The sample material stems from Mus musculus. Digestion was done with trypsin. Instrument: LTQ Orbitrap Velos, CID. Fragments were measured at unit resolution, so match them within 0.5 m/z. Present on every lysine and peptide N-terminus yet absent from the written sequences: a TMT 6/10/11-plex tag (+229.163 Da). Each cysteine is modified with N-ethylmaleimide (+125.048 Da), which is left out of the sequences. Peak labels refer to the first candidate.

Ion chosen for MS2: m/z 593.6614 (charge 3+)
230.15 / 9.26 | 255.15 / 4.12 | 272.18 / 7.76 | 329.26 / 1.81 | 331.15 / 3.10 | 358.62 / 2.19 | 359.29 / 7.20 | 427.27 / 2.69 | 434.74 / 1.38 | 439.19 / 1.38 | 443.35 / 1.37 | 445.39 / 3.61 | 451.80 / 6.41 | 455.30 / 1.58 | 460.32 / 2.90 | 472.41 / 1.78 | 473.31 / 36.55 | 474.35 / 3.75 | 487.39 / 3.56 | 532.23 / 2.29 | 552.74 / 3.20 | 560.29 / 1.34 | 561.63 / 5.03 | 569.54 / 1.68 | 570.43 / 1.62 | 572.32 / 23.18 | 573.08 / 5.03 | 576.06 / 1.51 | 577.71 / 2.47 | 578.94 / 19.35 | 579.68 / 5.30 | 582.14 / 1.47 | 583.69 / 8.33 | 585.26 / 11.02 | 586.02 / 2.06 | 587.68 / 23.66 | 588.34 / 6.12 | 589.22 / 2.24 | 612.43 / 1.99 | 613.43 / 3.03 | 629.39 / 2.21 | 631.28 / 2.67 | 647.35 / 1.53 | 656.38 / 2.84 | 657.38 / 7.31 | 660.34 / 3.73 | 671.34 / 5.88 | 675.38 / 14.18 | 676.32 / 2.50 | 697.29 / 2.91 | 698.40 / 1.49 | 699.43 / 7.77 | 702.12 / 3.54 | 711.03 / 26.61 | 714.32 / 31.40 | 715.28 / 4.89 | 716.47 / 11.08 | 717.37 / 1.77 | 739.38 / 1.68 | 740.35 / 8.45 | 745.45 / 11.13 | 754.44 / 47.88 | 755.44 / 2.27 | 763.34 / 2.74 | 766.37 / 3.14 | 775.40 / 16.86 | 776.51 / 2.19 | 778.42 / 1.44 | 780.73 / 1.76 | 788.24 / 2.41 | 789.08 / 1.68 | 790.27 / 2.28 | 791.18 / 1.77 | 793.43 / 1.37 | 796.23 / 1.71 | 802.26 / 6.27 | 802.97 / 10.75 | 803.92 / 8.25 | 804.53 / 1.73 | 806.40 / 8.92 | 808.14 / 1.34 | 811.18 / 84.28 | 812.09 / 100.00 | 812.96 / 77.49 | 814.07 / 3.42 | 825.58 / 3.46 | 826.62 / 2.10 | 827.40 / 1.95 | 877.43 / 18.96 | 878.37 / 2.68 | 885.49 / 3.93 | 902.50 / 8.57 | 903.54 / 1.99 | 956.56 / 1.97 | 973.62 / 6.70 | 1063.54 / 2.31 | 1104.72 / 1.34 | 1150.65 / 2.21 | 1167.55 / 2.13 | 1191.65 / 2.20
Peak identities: 272.18 [y2] | 629.39 [y3] | 716.47 [y4] | 902.50 [y5] | 451.80 [y5^2] | 973.62 [y6] | 487.39 [y6^2] | 552.74 [y7^2] | 1191.65 [y8] | 660.34 [y9^2] | 711.03 [y10^2] | 359.29 [b1] | 460.32 [b2] | 588.34 [b3] | 675.38 [b4] | 806.40 [b5] | 877.43 [b6] | 1063.54 [b7] | 532.23 [b7^2] | 1150.65 [b8] | 754.44 [b9^2] | 802.97 [b10^2] | 255.15 [y2-17] | 699.43 [y4-17] | 885.49 [y5-17] | 657.38 [b4-18] | 745.45 [b9-18^2] | 331.15 [a1] | 589.22 [b3 isotope] | 676.32 [b4 isotope] | 717.37 [y4 isotope] | 878.37 [b6 isotope] | 903.54 [y5 isotope]
Candidate peptides:
* ETQSMAWSKPR [very strong]
PTMs: only the fixed ones
Calculated mass: 1777.9551 Da
Bond coverage: 10 of 10
Source protein: Mitochondrial import inner membrane translocase subunit Tim23 (Timm23, Q9WTQ8)
Protein positions: 102-112
Organism: Mus musculus
Measured neutral mass: 1777.962 Da